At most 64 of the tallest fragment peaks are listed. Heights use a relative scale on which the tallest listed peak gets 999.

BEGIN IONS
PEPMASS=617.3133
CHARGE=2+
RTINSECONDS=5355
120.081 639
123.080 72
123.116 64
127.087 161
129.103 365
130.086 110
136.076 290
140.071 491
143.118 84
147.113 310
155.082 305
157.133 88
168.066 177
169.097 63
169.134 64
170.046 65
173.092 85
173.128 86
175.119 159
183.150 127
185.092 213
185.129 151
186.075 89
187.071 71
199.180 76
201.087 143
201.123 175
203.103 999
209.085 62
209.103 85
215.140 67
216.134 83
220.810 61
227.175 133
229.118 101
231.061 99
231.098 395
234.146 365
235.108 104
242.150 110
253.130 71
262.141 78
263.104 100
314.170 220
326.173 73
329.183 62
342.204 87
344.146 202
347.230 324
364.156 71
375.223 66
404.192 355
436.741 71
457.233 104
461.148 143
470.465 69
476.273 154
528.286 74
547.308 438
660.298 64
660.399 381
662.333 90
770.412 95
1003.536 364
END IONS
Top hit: TEDDLLAELSK, almost certain, 99%
Mods: none
Elemental formula: C52H88N12O22
Monoisotopic mass: 1232.6136 Da
Share of listed intensity explained: 45%
Cleavages seen: 8 of 10
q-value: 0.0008
Neutral mass: 1232.612 Da
Order not fixed by the main ion series: T1-E2
Peaks accounted for:
* 147.113 = y1 +K
* 234.146 = y2 +S
* 347.230 = y3 +L
* 476.273 = y4 +E
* 547.308 = y5 +A
* 660.399 = y6 +L
* 1003.536 = y9 +DDL
* 231.098 = b2 +TE
* 461.148 = b4 +DD
* 129.103 = y1-H2O
* 130.086 = y1-NH3
* 216.134 = y2-H2O
* 203.103 = a2
* 314.170 = internal-LAE
* 342.204 = internal-DLL
* 344.146 = internal-DDL
* 457.233 = internal-DDLL

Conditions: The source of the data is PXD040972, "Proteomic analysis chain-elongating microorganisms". Conditions of this sample: organism: Clostridium kluyveri-dominated enrichment culture; material: cell pellet; medium: mineral medium. Digestion of the proteins employed trypsin. Data were collected with HCD fragmentation on Q Exactive.